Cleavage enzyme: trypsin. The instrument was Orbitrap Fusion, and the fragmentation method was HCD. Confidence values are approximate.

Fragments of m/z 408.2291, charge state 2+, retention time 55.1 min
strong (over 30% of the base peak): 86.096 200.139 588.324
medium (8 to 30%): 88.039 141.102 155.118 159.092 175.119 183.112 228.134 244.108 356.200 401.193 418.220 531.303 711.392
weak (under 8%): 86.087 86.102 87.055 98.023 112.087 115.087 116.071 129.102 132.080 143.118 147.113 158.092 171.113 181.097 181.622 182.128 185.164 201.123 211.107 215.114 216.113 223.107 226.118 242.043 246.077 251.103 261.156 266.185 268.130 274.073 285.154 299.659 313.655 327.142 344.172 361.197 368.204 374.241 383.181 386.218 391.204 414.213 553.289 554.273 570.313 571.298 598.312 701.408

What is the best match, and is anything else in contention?
NIGIGWR (prob. 99%)

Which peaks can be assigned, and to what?
immonium L/I (86.096) | a1+ (87.055) | immonium R-NH3 (112.087) | int IG-CO (143.118) | y1-NH3+ (158.092) | immonium W (159.092) | int IG (171.113) | y1+ (175.119) | a2+ (200.139) | b2-NH3+ (211.107) | int GW-CO (216.113) | b2+ (228.134) | int GW (244.108) | b3-NH3+ (268.130) | b3+ (285.154) | y2-NH3+ (344.172) | y2+ (361.197) | y3-NH3+ (401.193) | int GIGW (414.213) | y3+ (418.220) | y4+ (531.303) | y5-NH3+ (571.298) | y5+ (588.324) | y6+ (701.408)

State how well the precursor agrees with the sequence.
theoretical_mz=408.2298; error=-1.6 ppm.

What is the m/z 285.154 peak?
That's b3+ at m/z 285.154, in other words the first 3 residues (NIG), charge 1+.